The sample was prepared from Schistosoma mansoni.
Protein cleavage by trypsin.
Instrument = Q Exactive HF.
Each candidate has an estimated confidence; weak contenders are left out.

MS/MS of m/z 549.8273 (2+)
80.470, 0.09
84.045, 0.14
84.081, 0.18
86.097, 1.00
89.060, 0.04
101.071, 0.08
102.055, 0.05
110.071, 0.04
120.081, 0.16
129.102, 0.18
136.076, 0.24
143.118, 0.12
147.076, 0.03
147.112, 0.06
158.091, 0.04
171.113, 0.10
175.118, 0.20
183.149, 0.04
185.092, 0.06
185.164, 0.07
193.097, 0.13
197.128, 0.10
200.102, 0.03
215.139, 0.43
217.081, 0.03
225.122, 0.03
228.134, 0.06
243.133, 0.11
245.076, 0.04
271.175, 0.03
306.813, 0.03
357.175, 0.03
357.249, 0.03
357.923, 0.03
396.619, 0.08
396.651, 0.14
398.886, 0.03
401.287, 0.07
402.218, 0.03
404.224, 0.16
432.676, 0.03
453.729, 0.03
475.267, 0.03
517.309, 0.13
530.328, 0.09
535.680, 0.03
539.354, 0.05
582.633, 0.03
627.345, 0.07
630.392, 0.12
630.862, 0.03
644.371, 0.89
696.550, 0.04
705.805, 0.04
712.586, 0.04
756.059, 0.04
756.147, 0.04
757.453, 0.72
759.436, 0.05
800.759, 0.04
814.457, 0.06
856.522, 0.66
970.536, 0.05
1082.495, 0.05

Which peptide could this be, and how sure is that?
#1 EIVINELLR: secure

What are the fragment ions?
175.118 y1, 401.287 y3, 530.328 y4, 644.371 y5, 757.453 y6, 856.522 y7, 243.133 b2, 158.091 y1-NH3, 271.175 y2-NH3, 627.345 y5-NH3, 225.122 b2-H2O, 102.055 a1, 215.139 a2, 228.134 int(IN), 357.175 int(INE), 84.045 imm. E-H2O, 86.097 imm. L/I
Looks chimeric with: AVVAQFDASELITQR (3+), giving 171.113 b2, 404.224 y3, 517.309 y4, 630.392 y5, 759.436 y6